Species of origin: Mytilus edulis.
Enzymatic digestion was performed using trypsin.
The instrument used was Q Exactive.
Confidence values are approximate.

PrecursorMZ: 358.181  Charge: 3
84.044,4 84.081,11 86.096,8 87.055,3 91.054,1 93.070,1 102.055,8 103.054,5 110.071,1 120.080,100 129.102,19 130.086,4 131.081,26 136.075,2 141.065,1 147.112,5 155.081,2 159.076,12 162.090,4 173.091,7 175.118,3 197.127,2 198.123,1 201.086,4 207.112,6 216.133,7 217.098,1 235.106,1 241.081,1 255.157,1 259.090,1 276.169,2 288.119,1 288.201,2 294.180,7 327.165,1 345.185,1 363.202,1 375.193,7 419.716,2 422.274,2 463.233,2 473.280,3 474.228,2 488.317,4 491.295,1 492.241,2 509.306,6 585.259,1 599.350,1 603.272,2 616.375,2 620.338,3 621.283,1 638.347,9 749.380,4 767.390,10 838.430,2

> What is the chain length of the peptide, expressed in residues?
9 residues long.

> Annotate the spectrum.
84.04 (imm E-H2O), 84.08 (imm K-NH3), 102.06 (imm E), 120.08 (imm F), 129.10 (y1-H2O), 130.09 (y1-NH3), 131.08 (int SA-CO), 141.07 (int SA-H2O), 147.11 (y1), 159.08 (int SA), 173.09 (int AE-CO), 198.12 (int SK-H2O), 201.09 (int AE), 207.11 (a2), 216.13 (int SK), 217.10 (b2-H2O), 235.11 (b2), 241.08 (int EE-H2O), 255.16 (y4 2+), 259.09 (int EE), 276.17 (y2-H2O), 288.12 (int SAE), 294.18 (y2), 363.20 (int SKF), 375.19 (y6-H2O 2+), 419.72 (y7 2+), 422.27 (y3), 463.23 (y8 2+), 491.30 (y4-H2O), 492.24 (int ESKF), 509.31 (y4), 620.34 (y5-H2O), 638.35 (y5), 749.38 (y6-H2O), 767.39 (y6), 838.43 (y7)

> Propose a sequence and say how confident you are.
{"FSAEESKFK": "99%"}

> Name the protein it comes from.
LLGL (MEDL_1869, A0A8S3PRL2), residues 328 to 336 (not unique: other genes encoding it, 1).

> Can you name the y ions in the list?
y1, y2, y3, y4, y5, y6, y7 and y8.

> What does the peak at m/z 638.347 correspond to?
Ion y5 is the peak at m/z 638.347: the last 5 residues (ESKFK), charge 1+.

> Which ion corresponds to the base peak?
At m/z 120.080 the ion is imm F, which denotes the immonium ion of phenylalanine.